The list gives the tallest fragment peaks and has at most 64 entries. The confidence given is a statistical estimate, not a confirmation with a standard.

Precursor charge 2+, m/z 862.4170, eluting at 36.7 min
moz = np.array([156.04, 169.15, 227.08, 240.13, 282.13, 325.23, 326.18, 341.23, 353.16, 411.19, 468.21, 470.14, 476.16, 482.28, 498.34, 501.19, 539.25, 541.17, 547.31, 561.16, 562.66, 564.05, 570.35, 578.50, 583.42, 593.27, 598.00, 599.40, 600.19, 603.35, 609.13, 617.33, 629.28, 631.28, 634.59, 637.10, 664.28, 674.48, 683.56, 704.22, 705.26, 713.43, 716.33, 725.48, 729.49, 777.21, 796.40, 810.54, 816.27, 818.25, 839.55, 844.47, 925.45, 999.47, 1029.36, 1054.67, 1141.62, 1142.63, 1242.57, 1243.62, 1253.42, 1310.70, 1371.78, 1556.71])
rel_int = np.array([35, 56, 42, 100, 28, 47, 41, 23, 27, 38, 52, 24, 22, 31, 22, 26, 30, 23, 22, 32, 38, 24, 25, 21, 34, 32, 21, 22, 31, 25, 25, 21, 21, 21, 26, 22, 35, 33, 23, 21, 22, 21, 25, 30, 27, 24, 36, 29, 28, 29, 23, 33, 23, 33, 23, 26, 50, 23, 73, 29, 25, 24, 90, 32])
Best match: APAIETSEEAWAAAVAH
Assignment confidence: 0.99
Modified residues: none | Calculated mass: 1722.8213 Da | Precursor mass error: -1.1 ppm | Matched intensity: 42% | Bond coverage: 12 of 16 | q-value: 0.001 | Precursor neutral mass: 1722.819 Da | Cleavage: one end was not made by the enzyme | Stretches of unproven order: A1-P2, S7-E8, A13-V15
Peak labels:
  156.04 y(1)+
  169.15 b(2)+
  227.08 y(2)+
  240.13 b(3)+
  325.23 a(4)+
  353.16 b(4)+
  468.21 y(5)+
  482.28 b(5)+
  539.25 y(6)+
  583.42 b(6)+
  725.48 y(7)+
  796.40 y(8)+
  925.45 y(9)+
  999.47 b(10)+
  1141.62 y(11)+
  1142.63 y(11)+ isotope
  1242.57 y(12)+
  1243.62 y(12)+ isotope
  1371.78 y(13)+

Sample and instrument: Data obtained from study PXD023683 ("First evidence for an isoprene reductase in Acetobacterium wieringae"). An anaerobic enrichment culture dominated by Acetobacterium wieringae (with a minor Comamonas sp.) was grown on H2/bicarbonate with or without isoprene to find proteins involved in isoprene reduction to methylbutene. Label-free comparative metaproteomics of replicate cultures from both conditions was combined with metagenome-assembled genomes. Conditions of this sample: organism: enrichment culture (Acetobacterium wieringae and Comamonas sp.); material: cells; medium: H2/bicarbonate minimal medium; treatment: isoprene; time: 10 days. Digestion enzyme: trypsin. Fragmentation by HCD; spectra measured on Orbitrap Fusion Lumos. MS2 resolution: low (0.5 m/z tolerance).